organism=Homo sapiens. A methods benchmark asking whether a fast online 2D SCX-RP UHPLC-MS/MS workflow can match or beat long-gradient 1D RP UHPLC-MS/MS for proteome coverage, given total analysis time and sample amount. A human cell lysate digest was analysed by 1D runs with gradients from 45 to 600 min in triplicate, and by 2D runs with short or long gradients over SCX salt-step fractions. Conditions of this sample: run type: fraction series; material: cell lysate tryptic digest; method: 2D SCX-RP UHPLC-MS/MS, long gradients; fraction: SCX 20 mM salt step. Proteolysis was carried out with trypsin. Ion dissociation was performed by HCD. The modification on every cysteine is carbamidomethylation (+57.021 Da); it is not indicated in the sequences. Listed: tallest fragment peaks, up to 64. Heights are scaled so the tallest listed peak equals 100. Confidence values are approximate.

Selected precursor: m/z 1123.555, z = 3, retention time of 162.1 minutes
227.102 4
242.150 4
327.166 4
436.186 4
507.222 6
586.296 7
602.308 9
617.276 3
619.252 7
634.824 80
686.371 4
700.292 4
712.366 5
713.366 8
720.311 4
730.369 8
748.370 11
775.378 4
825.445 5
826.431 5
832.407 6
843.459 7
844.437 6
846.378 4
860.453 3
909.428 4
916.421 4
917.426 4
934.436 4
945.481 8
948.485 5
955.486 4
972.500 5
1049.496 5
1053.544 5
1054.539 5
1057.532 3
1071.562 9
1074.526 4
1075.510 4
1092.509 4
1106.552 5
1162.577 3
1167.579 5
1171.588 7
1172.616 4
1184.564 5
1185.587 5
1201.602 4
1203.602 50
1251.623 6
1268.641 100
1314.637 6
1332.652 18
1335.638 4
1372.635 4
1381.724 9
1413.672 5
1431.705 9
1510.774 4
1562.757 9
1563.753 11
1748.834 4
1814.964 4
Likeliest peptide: MMENLTTLDLQNNDLLQIPPELGNCVNLR
Conf.: fairly confident, 90%
Chemical formula: C142H238N40O48S3; Bond coverage: 8 of 28; From protein: Leucine-rich repeat-containing protein 40 (LRRC40, Q9H9A6); Order not shown by the fragments: M1-L5, T7-L8, D9-Q17, E21-L22, G23-R29
Matched peaks: y7 = 832.407, y9 +EL = 1074.526, y10 +P = 1171.588, y10²⁺ = 586.296, y11 +P = 1268.641, y11²⁺ = 634.824, y12 +I = 1381.724, b5 = 619.252, b6 +T = 720.311, b8 +TL = 934.436, y11-NH3 = 1251.623, b8-H2O = 916.421, internal PE = 227.102, internal LQ = 242.150, b8-H2O isotope = 917.426